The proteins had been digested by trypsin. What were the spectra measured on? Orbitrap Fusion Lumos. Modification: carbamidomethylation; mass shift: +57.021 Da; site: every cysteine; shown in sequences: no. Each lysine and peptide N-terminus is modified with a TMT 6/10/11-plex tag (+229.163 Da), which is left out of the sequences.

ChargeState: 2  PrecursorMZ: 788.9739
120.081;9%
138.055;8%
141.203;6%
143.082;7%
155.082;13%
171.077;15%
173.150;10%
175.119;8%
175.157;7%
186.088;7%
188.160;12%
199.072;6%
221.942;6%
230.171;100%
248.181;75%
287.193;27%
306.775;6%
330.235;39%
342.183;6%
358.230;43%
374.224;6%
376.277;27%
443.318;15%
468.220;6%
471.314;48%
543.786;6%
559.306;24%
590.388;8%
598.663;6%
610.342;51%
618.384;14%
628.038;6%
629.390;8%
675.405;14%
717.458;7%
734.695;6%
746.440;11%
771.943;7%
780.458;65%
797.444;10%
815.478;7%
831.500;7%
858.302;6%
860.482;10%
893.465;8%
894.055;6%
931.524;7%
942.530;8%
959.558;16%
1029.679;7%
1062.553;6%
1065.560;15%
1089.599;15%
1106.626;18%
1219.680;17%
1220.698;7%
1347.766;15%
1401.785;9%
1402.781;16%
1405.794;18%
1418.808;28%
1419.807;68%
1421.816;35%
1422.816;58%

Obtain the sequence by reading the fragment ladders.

The precursor, m/z 788.9739 with charge state 2+, has neutral mass 1575.933 Da.

y ions read from the C-terminal end; the starting point is water plus a proton (19.018):
y1 376.277: +357.259 = K(+229.16)
y(n) 717.458: +341.181 = an unread stretch
y(n) 831.500: +114.042 = N
y(n) 959.558: +128.058 = possibly Q, or A + G
y(n) 1106.626: +147.068 = F
Going from the last y ion to the whole peptide (MH+): 470.31 = possibly L/I + Q, after taking off the terminal +229.16

With a proton (1.007) as the starting point, the b ladder from the N-terminus reads:
b1 287.193: +286.186 = G with the terminal +229.16
b2 358.230: +71.037 = A
b3 471.314: +113.084 = L/I
b4 618.384: +147.070 = F
b5 675.405: +57.021 = G
b6 746.440: +71.035 = A
b7 860.482: +114.042 = N
b8 931.524: +71.042 = A
Taking water and the last b ion from MH+ leaves 627.41 = an unread stretch

From b 931.524, y 376.277 and the neutral mass: 270.15 = possibly N + R

Reading, N- to C-terminus: GALFGANA<gap 270.15>K (unresolved stretches are given as masses). L stands for leucine or isoleucine, which have the same mass.

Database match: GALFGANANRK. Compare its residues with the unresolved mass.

270.15 Da is NR, whose residues add up to 270.144.
Peptide mass: 1575.925 Da (calculated).

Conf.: 99%
Matched peaks:
y1 376.277
y4 717.458
y5 831.500
y7 959.558
y8 1106.626
b1 287.193
b2 358.230
b3 471.314
b4 618.384
b5 675.405
b6 746.440
b7 860.482
b8 931.524
y3-NH3 629.390
y7-NH3 942.530
y8-NH3 1089.599
a2 330.235
a3 443.318
a4 590.388
precursor-NH3++ 780.458
immonium F 120.081
intact tag 230.171